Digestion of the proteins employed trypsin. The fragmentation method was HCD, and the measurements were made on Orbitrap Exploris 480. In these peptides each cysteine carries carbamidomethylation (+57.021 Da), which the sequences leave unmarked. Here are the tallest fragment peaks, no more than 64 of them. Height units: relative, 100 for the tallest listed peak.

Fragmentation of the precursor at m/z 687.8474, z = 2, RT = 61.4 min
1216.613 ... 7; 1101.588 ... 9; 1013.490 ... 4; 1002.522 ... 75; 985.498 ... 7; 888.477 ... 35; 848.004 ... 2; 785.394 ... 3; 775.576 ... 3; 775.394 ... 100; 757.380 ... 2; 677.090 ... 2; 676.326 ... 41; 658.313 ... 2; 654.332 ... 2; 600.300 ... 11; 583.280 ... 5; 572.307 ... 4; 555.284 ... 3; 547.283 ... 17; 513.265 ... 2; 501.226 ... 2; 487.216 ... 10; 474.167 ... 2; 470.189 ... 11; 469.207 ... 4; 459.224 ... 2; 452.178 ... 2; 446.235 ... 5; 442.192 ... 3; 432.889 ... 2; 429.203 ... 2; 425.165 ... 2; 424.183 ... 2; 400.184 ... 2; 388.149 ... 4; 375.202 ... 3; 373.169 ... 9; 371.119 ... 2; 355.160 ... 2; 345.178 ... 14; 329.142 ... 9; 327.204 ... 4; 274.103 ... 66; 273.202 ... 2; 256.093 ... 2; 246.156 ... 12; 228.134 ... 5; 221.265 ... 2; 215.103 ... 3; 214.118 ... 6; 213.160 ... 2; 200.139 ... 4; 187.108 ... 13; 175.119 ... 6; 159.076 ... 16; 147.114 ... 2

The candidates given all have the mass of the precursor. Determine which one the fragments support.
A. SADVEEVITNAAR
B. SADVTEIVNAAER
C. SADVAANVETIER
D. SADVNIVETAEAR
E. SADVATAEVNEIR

Option: D; peptide: SADVNIVETAEAR.

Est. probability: 0.99
Assignments: b2 = 159.076, y1 = 175.119, internal-DV-CO = 187.108, internal-NI-CO = 200.139, internal-IV = 213.160, internal-VN = 214.118, internal-DV = 215.103, internal-NI = 228.134, y2 = 246.156, b3-H2O = 256.093, b3 = 274.103, internal-VNI = 327.204, a4 = 345.178, b4-H2O = 355.160, b4 = 373.169, y3 = 375.202, internal-ADVN = 400.184, y4 = 446.235, b5-H2O = 469.207, b5-NH3 = 470.189, b5 = 487.216, y5 = 547.283, a6 = 572.307, b6 = 600.300, y6-H2O = 658.313, y6 = 676.326, y7-H2O = 757.380, y7 = 775.394, y8 = 888.477, y9-NH3 = 985.498, y9 = 1002.522, y10 = 1101.588, y11 = 1216.613